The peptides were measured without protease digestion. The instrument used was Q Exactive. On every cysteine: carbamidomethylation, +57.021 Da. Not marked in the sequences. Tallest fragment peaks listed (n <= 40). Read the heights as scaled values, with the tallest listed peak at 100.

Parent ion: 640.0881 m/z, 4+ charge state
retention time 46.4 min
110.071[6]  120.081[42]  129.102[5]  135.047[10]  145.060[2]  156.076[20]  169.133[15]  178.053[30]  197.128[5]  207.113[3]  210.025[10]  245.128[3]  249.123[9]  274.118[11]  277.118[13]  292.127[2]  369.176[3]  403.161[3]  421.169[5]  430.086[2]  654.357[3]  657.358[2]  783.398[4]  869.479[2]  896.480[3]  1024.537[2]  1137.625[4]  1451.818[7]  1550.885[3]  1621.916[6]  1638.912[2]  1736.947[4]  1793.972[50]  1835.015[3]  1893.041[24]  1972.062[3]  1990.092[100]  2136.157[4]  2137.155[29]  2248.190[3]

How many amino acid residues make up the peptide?
Residues: 24.

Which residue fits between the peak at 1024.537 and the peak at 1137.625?
Gap of 113.088 observed, consistent with residue mass 113.084 for leucine or isoleucine (L/I).

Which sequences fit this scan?
GSFEFPVGDAVSKVLQIEKEGAIH (confidence 0.99)

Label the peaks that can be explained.
110.071 (H immonium), 120.081 (F immonium), 145.060 (b2), 156.076 (y1), 169.133 (PV-CO internal), 197.128 (PV internal), 245.128 (FP internal), 249.123 (FE-CO internal), 274.118 (b3-H2O), 277.118 (FE internal), 292.127 (b3), 369.176 (PVGD internal), 403.161 (b4-H2O), 421.169 (b4), 654.357 (y6), 783.398 (y7), 896.480 (y8), 1024.537 (y9), 1137.625 (y10), 1451.818 (y13), 1550.885 (y14), 1621.916 (y15), 1736.947 (y16), 1793.972 (y17), 1893.041 (y18), 1990.092 (y19), 2137.155 (y20), 2248.190 (y21-H2O)

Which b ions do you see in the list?
b2, b3 and b4.

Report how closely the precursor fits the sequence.
The calculated m/z comes out at 640.0879, for an error of +0.3 ppm.

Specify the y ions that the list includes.
y1, y6, y7, y8, y9, y10, y13, y14, y15, y16, y17, y18, y19 and y20.